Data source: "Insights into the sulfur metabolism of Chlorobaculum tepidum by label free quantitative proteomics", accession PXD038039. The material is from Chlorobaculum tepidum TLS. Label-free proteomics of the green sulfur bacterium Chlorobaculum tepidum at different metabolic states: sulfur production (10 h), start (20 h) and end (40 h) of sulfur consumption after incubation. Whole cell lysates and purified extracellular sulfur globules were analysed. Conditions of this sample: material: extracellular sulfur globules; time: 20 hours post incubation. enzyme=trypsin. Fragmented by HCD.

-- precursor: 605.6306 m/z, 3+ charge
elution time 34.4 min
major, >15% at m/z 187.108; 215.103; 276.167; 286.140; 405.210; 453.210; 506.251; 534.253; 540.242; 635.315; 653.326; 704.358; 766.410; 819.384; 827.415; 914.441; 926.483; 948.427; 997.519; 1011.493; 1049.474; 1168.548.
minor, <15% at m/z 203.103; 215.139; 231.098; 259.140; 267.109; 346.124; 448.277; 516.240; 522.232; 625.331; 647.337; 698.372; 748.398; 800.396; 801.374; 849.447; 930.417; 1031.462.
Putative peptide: SVEHSIITEDGIEETR
Chance of being right: 0.99
Other possibilities: none
Modifications: none; Chemical formula: C75H123N21O31; Share of listed intensity explained: 74%; Bond coverage: 12 of 15; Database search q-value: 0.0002; Observed mass: 1813.870 Da; Order taken from the database: S1-V2, E3-H4, T15-R16
Fragment matches: y4 534.253, b2 187.108, y6 704.358, y7 819.384, b6-H2O 635.315, b6 653.326, y2 276.167, int(DGI) 286.140, b5 540.242, b7 766.410, y3 405.210, y8 948.427, b11 1168.548, y9 1049.474, b4 453.210, y5 647.337, b5-H2O 522.232, int(TE) 231.098, b8-H2O 849.447, y4-H2O 516.240, y8-H2O 930.417, int(TE-CO) 203.103, a6 625.331, int(TED) 346.124, b7-H2O 748.398, int(IT) 215.139, y7-H2O 801.374, y9-H2O 1031.462, int(EH) 267.109, y2-NH3 259.140